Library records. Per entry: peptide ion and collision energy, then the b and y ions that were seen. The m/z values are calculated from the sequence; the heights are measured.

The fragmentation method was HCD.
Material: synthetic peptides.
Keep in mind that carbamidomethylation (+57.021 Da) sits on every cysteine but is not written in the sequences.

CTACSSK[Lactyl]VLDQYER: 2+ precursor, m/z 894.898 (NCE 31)
m/z 175.119 (8633) [y1]
m/z 304.162 (7388) [y2]
m/z 467.225 (1531) [y3]
m/z 595.283 (6226) [y4]
m/z 710.310 (6504) [y5]
m/z 743.321 (802) [b12++]
m/z 823.394 (6553) [y6]
m/z 922.463 (1422) [y7]
m/z 1122.579 (2407) [y8]
m/z 1209.611 (576) [y9]
m/z 1296.643 (10000) [y10]

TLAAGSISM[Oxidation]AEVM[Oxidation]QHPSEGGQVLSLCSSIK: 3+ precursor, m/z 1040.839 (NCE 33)
m/z 147.113 (10000) [y1]
m/z 215.139 (7700) [b2]
m/z 260.197 (5514) [y2]

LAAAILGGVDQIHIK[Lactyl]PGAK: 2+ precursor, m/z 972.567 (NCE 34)
m/z 147.113 (563) [y1]
m/z 185.128 (4207) [b2]
m/z 218.150 (616) [y2]
m/z 256.166 (9141) [b3]
m/z 275.171 (984) [y3]
m/z 327.203 (10000) [b4]
m/z 372.224 (7271) [y4]
m/z 440.287 (2844) [b5]
m/z 553.371 (344) [b6]
m/z 572.340 (3499) [y5]
m/z 667.414 (200) [b8]
m/z 667.875 (150) [y12++]
m/z 685.424 (1080) [y6]
m/z 696.386 (354) [y13++]
m/z 752.928 (310) [y14++]
m/z 822.483 (2025) [y7]
m/z 935.567 (605) [y8]
m/z 1009.568 (191) [b11]
m/z 1063.626 (457) [y9]
m/z 1122.652 (185) [b12]
m/z 1178.653 (995) [y10]
m/z 1259.711 (685) [b13]
m/z 1277.721 (365) [y11]
m/z 1334.743 (901) [y12]
m/z 1372.795 (339) [b14]
m/z 1391.764 (3740) [y13]
m/z 1504.848 (2303) [y14]
m/z 1572.911 (270) [b15]
m/z 1617.932 (475) [y15]

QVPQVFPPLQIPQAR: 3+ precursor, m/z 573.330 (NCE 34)
m/z 175.119 (5869) [y1]
m/z 228.134 (3208) [b2]
m/z 246.156 (1499) [y2]
m/z 325.187 (1849) [b3]
m/z 356.709 (506) [y6++]
m/z 374.215 (3816) [y3]
m/z 697.401 (2242) [y12++]
m/z 712.410 (1995) [y6]
m/z 825.494 (10000) [y7]

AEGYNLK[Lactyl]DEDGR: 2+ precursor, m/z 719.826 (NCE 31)
m/z 175.119 (2834) [y1]
m/z 201.087 (4783) [b2]
m/z 232.140 (5249) [y2]
m/z 258.108 (5635) [b3]
m/z 347.167 (1876) [y3]
m/z 396.180 (189) [y6++]
m/z 421.172 (183) [b4]
m/z 452.722 (626) [y7++]
m/z 476.210 (2284) [y4]
m/z 482.225 (61) [b8++]
m/z 509.744 (819) [y8++]
m/z 535.215 (1279) [b5]
m/z 591.237 (7217) [y5]
m/z 619.786 (269) [y10++]
m/z 648.299 (1293) [b6]
m/z 791.353 (10000) [y6]
m/z 848.415 (406) [b7]
m/z 904.437 (5029) [y7]
m/z 963.442 (84) [b8]
m/z 1018.480 (7998) [y8]
m/z 1181.543 (557) [y9]
m/z 1238.565 (3904) [y10]